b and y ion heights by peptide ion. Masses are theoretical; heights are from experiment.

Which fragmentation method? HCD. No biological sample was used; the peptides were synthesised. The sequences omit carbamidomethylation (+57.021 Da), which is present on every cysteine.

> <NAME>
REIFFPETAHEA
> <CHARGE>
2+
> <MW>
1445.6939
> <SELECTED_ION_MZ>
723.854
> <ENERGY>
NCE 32
m/e & intensity & Annotation \\
219.0975 & 2 & y2 \\
286.1510 & 2 & b2 \\
356.1565 & 36 & y3 \\
395.7159 & 2 & b6²⁺ \\
399.2350 & 2 & b3 \\
427.1936 & 6 & y4 \\
460.2372 & 2 & b7²⁺ \\
510.7611 & 5 & b8²⁺ \\
528.2413 & 6 & y5 \\
546.3035 & 9 & b4 \\
614.8091 & 32 & b10²⁺ \\
657.2839 & 2 & y6 \\
679.3304 & 36 & b11²⁺ \\
693.3719 & 40 & b5 \\
754.3366 & 12 & y7 \\
790.4246 & 2 & b6 \\
901.4050 & 2 & y8 \\
919.4672 & 22 & b7 \\
1020.5149 & 18 & b8 \\
1091.5520 & 100 & b9 \\
1228.6110 & 5 & b10 \\

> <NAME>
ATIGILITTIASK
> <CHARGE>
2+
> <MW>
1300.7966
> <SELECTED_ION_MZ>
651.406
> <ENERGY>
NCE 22
m/e & intensity & Annotation \\
147.1128 & 4 & y1 \\
173.0921 & 14 & b2 \\
234.1448 & 10 & y2 \\
286.1761 & 4 & b3 \\
305.1819 & 13 & y3 \\
343.1976 & 36 & b4 \\
418.2660 & 8 & y4 \\
423.7684 & 1 & y8²⁺ \\
456.2816 & 46 & b5 \\
480.3104 & 4 & y9²⁺ \\
508.8211 & 1 & y10²⁺ \\
519.3137 & 17 & y5 \\
565.3632 & 52 & y11²⁺ \\
569.3657 & 25 & b6 \\
615.8870 & 5 & y12²⁺ \\
620.3614 & 44 & y6 \\
682.4498 & 11 & b7 \\
733.4454 & 65 & y7 \\
783.4974 & 5 & b8 \\
846.5295 & 100 & y8 \\
884.5452 & 1 & b9 \\
959.6136 & 16 & y9 \\
997.6292 & 1 & b10 \\
1016.6350 & 50 & y10 \\
1068.6664 & 2 & b11 \\
1129.7191 & 10 & y11 \\
1155.6984 & 1 & b12 \\

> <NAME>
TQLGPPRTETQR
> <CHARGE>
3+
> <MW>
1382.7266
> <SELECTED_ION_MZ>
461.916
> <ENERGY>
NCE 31
m/e & intensity & Annotation \\
175.1190 & 9 & y1 \\
230.1135 & 23 & b2 \\
343.1976 & 1 & b3 \\
395.7119 & 3 & y6²⁺ \\
404.2252 & 2 & y3 \\
444.2383 & 5 & y7²⁺ \\
492.7647 & 12 & y8²⁺ \\
521.2755 & 55 & y9²⁺ \\
533.2678 & 2 & y4 \\
577.8174 & 100 & y10²⁺ \\
634.3155 & 3 & y5 \\
641.8467 & 7 & y11²⁺ \\

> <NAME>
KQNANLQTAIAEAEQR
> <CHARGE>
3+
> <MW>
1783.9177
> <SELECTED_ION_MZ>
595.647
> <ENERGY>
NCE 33
m/e & intensity & Annotation \\
175.1190 & 8 & y1 \\
257.1608 & 1 & b2 \\
278.6455 & 4 & b5²⁺ \\
303.1775 & 18 & y2 \\
335.1876 & 9 & b6²⁺ \\
352.1721 & 2 & y6²⁺ \\
371.2037 & 2 & b3 \\
399.2169 & 4 & b7²⁺ \\
408.7141 & 2 & y7²⁺ \\
432.2201 & 23 & y3 \\
442.2408 & 5 & b4 \\
449.7407 & 16 & b8²⁺ \\
485.2592 & 4 & b9²⁺ \\
503.2572 & 34 & y4 \\
541.8013 & 2 & b10²⁺ \\
556.2838 & 20 & b5 \\
577.3198 & 1 & b11²⁺ \\
632.2998 & 48 & y5 \\
669.3679 & 18 & b6 \\
703.3369 & 100 & y6 \\
797.4265 & 10 & b7 \\
816.4210 & 54 & y7 \\
887.4581 & 17 & y8 \\
898.4741 & 5 & b8 \\
969.5112 & 24 & b9 \\
988.5058 & 20 & y9 \\
1082.5953 & 3 & b10 \\
1116.5643 & 1 & y10 \\
1153.6324 & 1 & b11 \\

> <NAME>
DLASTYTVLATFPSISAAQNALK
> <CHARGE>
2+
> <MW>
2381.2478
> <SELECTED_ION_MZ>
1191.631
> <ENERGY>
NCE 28
m/e & intensity & Annotation \\
229.1183 & 7 & b2 \\
445.2769 & 7 & y4 \\
644.3726 & 10 & y6 \\
752.3461 & 15 & b7 \\
802.4418 & 19 & y8 \\
851.4146 & 11 & b8 \\
964.4986 & 13 & b9 \\
1035.5356 & 11 & b10 \\
1099.6106 & 100 & y11 \\
1246.6790 & 35 & y12 \\
1347.7267 & 43 & y13 \\
1418.7638 & 32 & y14 \\
1531.8479 & 23 & y15 \\

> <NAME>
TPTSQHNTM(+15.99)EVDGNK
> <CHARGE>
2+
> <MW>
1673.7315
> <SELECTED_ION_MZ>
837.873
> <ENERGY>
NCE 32
m/e & intensity & Annotation \\
147.1128 & 19 & y1 \\
199.1077 & 19 & b2 \\
261.1557 & 18 & y2 \\
318.1772 & 100 & y3 \\
387.1874 & 22 & b4 \\
433.2041 & 29 & y4 \\
652.3049 & 19 & b6 \\
787.3492 & 22 & y14²⁺ \\
909.3982 & 21 & y8 \\
1160.5001 & 49 & y10 \\
1357.5688 & 30 & b12 \\

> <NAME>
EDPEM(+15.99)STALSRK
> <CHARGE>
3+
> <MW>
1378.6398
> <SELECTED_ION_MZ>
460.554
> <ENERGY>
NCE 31
m/e & intensity & Annotation \\
147.1128 & 4 & y1 \\
195.6266 & 1 & y3²⁺ \\
245.0768 & 10 & b2 \\
252.1686 & 8 & y4²⁺ \\
287.6872 & 7 & y5²⁺ \\
303.2139 & 2 & y2 \\
338.2110 & 3 & y6²⁺ \\
381.7271 & 7 & y7²⁺ \\
390.2459 & 29 & y3 \\
455.2448 & 19 & y8²⁺ \\
503.3300 & 34 & y4 \\
519.7661 & 23 & y9²⁺ \\
568.2924 & 100 & y10²⁺ \\
574.3671 & 27 & y5 \\
625.8059 & 3 & y11²⁺ \\
675.4148 & 7 & y6 \\
762.4468 & 14 & y7 \\
909.4822 & 8 & y8 \\
1038.5248 & 3 & y9 \\

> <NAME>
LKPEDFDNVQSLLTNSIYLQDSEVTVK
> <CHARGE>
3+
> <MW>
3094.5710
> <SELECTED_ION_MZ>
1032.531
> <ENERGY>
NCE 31
m/e & intensity & Annotation \\
147.1128 & 19 & y1 \\
242.1863 & 37 & b2 \\
246.1812 & 14 & y2 \\
347.2289 & 43 & y3 \\
446.2973 & 25 & y4 \\
453.2324 & 2 & y8²⁺ \\
468.2816 & 2 & b4 \\
480.2271 & 3 & b8²⁺ \\
509.7744 & 2 & y9²⁺ \\
529.7613 & 3 & b9²⁺ \\
575.3399 & 9 & y5 \\
583.3086 & 7 & b5 \\
591.3060 & 5 & y10²⁺ \\
593.7906 & 6 & b10²⁺ \\
637.3066 & 13 & b11²⁺ \\
662.3719 & 26 & y6 \\
693.8486 & 5 & b12²⁺ \\
730.3770 & 3 & b6 \\
748.3856 & 2 & y13²⁺ \\
750.3907 & 4 & b13²⁺ \\
777.3989 & 42 & y7 \\
800.9145 & 4 & b14²⁺ \\
845.4039 & 9 & b7 \\
901.4520 & 13 & b16²⁺ \\
905.4575 & 61 & y8 \\
959.4469 & 9 & b8 \\
1018.5415 & 62 & y9 \\
1019.5388 & 42 & y18²⁺ \\
1058.5153 & 15 & b9 \\
1181.6049 & 100 & y10 \\
1183.6079 & 28 & y21²⁺ \\
1186.5739 & 13 & b10 \\
1273.6060 & 11 & b11 \\
1294.6890 & 21 & y11 \\
1381.7209 & 17 & y12 \\
1386.6899 & 16 & b12 \\
1495.7639 & 15 & y13 \\
1499.7740 & 10 & b13 \\
1596.8115 & 15 & y14 \\
1600.8217 & 4 & b14 \\
1709.8956 & 4 & y15 \\

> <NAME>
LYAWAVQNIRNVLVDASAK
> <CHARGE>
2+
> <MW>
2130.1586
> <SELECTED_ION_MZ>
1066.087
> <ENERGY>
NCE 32
m/e & intensity & Annotation \\
147.1128 & 46 & y1 \\
218.1499 & 54 & y2 \\
277.1547 & 74 & b2 \\
305.1819 & 78 & y3 \\
348.1918 & 80 & b3 \\
376.2191 & 100 & y4 \\
491.2460 & 73 & y5 \\
534.2711 & 17 & b4 \\
590.3144 & 32 & y6 \\
605.3082 & 29 & b5 \\
665.3568 & 26 & b11²⁺ \\
703.3985 & 24 & y7 \\
704.3766 & 25 & b6 \\
714.4019 & 7 & y13²⁺ \\
714.8909 & 41 & b12²⁺ \\
763.9361 & 11 & y14²⁺ \\
799.4547 & 21 & y15²⁺ \\
892.4943 & 44 & y16²⁺ \\
916.5098 & 8 & y9 \\
928.0129 & 40 & y17²⁺ \\
1009.5446 & 12 & y18²⁺ \\
1059.5621 & 14 & b9 \\
1072.6110 & 20 & y10 \\
1185.6949 & 11 & y11 \\
1215.6633 & 15 & b10 \\
1299.7379 & 23 & y12 \\
1329.7062 & 14 & b11 \\
1427.7965 & 41 & y13 \\
1428.7747 & 47 & b12 \\
1526.8649 & 46 & y14 \\
1541.8588 & 39 & b13 \\
1597.9020 & 37 & y15 \\
1640.9271 & 38 & b14 \\
1755.9541 & 81 & b15 \\
1855.0184 & 7 & y17 \\
1914.0232 & 8 & b17 \\
1985.0603 & 9 & b18 \\

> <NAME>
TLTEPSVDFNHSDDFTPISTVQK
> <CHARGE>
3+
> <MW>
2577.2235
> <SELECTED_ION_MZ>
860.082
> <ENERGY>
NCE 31
m/e & intensity & Annotation \\
147.1128 & 10 & y1 \\
215.1390 & 100 & b2 \\
275.1714 & 29 & y2 \\
316.1867 & 28 & b3 \\
374.2398 & 17 & y3 \\
386.7318 & 10 & y7²⁺ \\
437.2556 & 2 & y8²⁺ \\
445.2293 & 7 & b4 \\
475.2875 & 19 & y4 \\
562.3195 & 42 & y5 \\
675.4036 & 6 & y6 \\
737.8622 & 6 & y13²⁺ \\
772.4564 & 67 & y7 \\
779.8364 & 2 & b14²⁺ \\
794.8837 & 4 & y14²⁺ \\
868.4179 & 7 & y15²⁺ \\
873.5040 & 14 & y8 \\
925.9314 & 10 & y16²⁺ \\
975.4656 & 6 & y17²⁺ \\
1018.9816 & 10 & y18²⁺ \\
1020.5724 & 12 & y9 \\
1067.5081 & 77 & y19²⁺ \\
1132.0293 & 3 & y20²⁺ \\
1135.5994 & 8 & y10 \\
1182.5531 & 14 & y21²⁺ \\
1250.6263 & 10 & y11 \\
1337.6583 & 18 & y12 \\
1474.7173 & 9 & y13 \\
1588.7601 & 5 & y14 \\
1850.8556 & 2 & y16 \\

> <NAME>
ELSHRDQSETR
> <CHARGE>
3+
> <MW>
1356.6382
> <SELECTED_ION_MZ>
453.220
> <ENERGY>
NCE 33
m/e & intensity & Annotation \\
175.1190 & 43 & y1 \\
276.1666 & 44 & y2 \\
446.2176 & 18 & y7²⁺ \\
492.2412 & 15 & y4 \\
514.7470 & 21 & y8²⁺ \\
558.2631 & 100 & y9²⁺ \\
614.8051 & 12 & y10²⁺ \\

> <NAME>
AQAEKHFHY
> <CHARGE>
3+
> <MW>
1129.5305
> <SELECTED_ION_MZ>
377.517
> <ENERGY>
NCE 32
m/e & intensity & Annotation \\
136.0737 & 88 & imm. Y \\
182.0812 & 33 & y1 \\
200.1030 & 27 & b2 \\
271.1401 & 3 & b3 \\
302.1373 & 13 & y4²⁺ \\
319.1401 & 100 & y2 \\
366.1848 & 14 & y5²⁺ \\
430.7061 & 21 & y6²⁺ \\
466.2085 & 47 & y3 \\
603.2674 & 41 & y4 \\
731.3624 & 19 & y5 \\
860.4050 & 5 & y6 \\
931.4421 & 2 & y7 \\